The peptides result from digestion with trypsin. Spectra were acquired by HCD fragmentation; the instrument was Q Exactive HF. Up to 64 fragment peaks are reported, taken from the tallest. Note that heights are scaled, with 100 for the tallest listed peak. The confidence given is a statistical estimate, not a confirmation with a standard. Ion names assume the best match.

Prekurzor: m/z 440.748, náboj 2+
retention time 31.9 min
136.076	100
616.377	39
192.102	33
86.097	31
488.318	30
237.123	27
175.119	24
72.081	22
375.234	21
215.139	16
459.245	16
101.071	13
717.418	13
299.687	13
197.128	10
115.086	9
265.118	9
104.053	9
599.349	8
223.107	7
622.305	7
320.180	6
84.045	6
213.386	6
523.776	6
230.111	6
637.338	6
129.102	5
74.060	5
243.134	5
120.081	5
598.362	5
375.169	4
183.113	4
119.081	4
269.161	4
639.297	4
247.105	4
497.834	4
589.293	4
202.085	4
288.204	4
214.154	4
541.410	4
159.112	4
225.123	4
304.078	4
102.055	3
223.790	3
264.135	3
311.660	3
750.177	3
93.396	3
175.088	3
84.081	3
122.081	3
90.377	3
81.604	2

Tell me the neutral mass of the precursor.
879.481 Da, the result of (m/z minus 1.00728) times 2.

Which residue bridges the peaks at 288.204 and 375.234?
Between the peaks lies a gap of 87.030, matching serine (S), for which the residue mass is 87.032.

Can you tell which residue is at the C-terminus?
R, arginine.

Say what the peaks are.
74.060 [immonium T], 84.045 [immonium Q-NH3], 86.097 [immonium L/I], 101.071 [immonium Q], 136.076 [immonium Y], 175.119 [y(1)], 230.111 [internal-TQ], 237.123 [a(2)], 247.105 [b(2)-H2O], 265.118 [b(2)], 288.204 [y(2)], 299.687 [y(5)-H2O^2], 375.169 [b(3)-H2O], 375.234 [y(3)], 488.318 [y(4)], 598.362 [y(5)-H2O], 599.349 [y(5)-NH3], 616.377 [y(5)], 717.418 [y(6)]

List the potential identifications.
YTQLSLR [confident, 99%]

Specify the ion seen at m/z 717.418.
m/z 717.418 is assigned as y(6), that is, the last 6 residues (TQLSLR), charge 1+.

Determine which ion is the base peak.
m/z 136.076 is identified as immonium Y, representing the immonium ion of tyrosine.

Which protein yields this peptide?
Nucleoside diphosphate kinase (ndk, A0ABY0UJC4, Maribacter dokdonensis), residues 39 to 45.